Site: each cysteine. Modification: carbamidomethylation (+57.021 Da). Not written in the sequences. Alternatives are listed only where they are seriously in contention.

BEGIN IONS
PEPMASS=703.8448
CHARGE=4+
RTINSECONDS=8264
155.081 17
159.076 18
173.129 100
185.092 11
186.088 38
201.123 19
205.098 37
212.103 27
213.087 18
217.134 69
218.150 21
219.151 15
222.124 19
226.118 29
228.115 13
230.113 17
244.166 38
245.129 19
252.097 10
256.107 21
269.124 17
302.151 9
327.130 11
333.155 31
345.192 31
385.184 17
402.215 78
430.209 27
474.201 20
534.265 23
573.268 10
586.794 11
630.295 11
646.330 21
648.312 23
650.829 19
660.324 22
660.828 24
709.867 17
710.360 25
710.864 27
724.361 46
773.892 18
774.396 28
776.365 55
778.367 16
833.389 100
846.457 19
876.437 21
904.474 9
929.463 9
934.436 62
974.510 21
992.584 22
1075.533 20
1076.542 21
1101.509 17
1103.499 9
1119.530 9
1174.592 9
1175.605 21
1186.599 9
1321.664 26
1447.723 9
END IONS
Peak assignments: 218.150 [y2] | 534.265 [y4] | 648.312 [y5] | 776.365 [y7] | 833.389 [y8] | 226.118 [b3] | 430.209 [b5] | 974.510 [b9] | 1186.599 [b11] | 650.829 [b12(2+)] | 1447.723 [b13] | 724.361 [b13(2+)] | 201.123 [y2-NH3] | 402.215 [y3-H2O] | 1119.530 [y20-NH3(2+)] | 186.088 [internal-GAG] | 302.151 [internal-GPF] | 327.130 [internal-PDN] | 333.155 [internal-FGQ] | 474.201 [internal-PDNF]
Suggested sequence: AGPFGQLFRPDNFIFGQSGAGNNW(+15.99)AK 40%

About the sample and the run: The protease here was trypsin. Tandem mass spectra were obtained on Q Exactive.